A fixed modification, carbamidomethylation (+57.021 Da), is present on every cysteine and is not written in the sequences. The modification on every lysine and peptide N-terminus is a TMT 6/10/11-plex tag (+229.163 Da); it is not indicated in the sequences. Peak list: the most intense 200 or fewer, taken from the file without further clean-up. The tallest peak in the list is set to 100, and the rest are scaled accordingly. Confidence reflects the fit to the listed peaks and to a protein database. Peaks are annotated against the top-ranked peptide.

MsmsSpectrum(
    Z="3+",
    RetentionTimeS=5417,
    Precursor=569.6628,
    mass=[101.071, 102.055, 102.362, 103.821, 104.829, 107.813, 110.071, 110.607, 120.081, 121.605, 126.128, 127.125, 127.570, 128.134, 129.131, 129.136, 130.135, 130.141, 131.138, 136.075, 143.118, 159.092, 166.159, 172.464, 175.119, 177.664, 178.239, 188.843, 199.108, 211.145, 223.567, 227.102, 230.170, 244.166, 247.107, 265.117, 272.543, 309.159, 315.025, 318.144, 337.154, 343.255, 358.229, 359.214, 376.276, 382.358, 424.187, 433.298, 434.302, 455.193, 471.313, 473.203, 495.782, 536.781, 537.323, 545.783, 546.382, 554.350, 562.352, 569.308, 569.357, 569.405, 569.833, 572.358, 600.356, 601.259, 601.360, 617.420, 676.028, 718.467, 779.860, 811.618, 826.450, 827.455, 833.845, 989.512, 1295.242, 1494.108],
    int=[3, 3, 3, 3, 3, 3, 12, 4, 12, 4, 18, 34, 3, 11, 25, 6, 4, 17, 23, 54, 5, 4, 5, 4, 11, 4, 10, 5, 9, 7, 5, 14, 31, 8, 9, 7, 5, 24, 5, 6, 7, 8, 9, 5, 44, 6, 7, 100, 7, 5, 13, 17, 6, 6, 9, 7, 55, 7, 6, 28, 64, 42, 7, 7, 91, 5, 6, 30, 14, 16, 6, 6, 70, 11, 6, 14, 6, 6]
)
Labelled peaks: 433.298 -> y2, 600.356 -> b3, 826.450 -> b5, 546.382 -> y3, 136.075 -> imm(Y), 376.276 -> y1, 127.125 -> tag reporter, 230.170 -> cleaved tag, 617.420 -> y4, 129.131 -> tag reporter, 131.138 -> tag reporter, 126.128 -> tag reporter, 130.141 -> tag reporter, 718.467 -> y5, 227.102 -> EP internal, 989.512 -> b6, 471.313 -> b2, 128.134 -> tag reporter, 827.455 -> b5 13C, 199.108 -> EP-CO internal, 358.229 -> b1, 247.107 -> YT-H2O internal, 572.358 -> a3, 434.302 -> y2 13C, 265.117 -> YT internal, 601.360 -> b3 13C, 129.136 -> tag reporter, 130.135 -> tag reporter, 102.055 -> imm(E), 101.071 -> imm(Q)
Peptide call: QLEPEYTALGK [99%]
Modified residues: only the fixed ones; Formula: C72[13C]8H129N15[15N]2O23; Precursor mass error: +0.5 ppm; Bond coverage: 9 of 10; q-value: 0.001; Protein's organism: Felis catus; Measured neutral mass: 1705.967 Da

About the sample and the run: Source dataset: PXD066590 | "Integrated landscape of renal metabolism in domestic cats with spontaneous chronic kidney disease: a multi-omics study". The sample is from Felis catus. Conditions of this sample: material: kidney medulla. Digestion: trypsin. The instrument in this experiment was Orbitrap Fusion Lumos.